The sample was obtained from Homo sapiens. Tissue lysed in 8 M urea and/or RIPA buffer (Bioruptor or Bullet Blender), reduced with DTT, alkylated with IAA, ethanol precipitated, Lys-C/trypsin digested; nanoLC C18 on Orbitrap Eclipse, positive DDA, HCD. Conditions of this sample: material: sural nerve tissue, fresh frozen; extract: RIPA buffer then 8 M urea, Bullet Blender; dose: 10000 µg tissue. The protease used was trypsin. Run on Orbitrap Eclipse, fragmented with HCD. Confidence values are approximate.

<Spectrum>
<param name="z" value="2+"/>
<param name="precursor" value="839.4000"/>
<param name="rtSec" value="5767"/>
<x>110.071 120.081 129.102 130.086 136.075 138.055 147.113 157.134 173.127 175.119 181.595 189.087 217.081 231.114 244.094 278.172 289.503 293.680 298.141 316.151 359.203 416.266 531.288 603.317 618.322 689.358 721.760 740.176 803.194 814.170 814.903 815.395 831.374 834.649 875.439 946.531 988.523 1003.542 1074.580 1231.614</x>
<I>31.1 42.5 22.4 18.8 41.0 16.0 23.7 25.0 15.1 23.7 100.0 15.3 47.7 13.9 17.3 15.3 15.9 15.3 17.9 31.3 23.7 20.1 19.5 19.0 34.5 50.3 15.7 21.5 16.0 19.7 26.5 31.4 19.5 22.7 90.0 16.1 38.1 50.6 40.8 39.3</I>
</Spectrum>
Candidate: SEVMNEIWASDQIR
Confidence in the match: confident, 99%
Mods: none | Calculated monoisotopic mass: 1676.7828 Da | Error: +1.6 ppm | Cleavages seen: 10 of 13 | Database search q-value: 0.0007 | Taxon: Homo sapiens | Precursor neutral mass: 1676.785 Da | Stretches of unproven order: S1-E2, N5-E6, Q12-I13
Fragment ions: y1 at 175.119; y3 at 416.266; y4 at 531.288; y5 at 618.322; y6 at 689.358; y7 at 875.439; y8 at 988.523; y10 at 1231.614; b2 at 217.081; b3 at 316.151; b3-H2O at 298.141; a2 at 189.087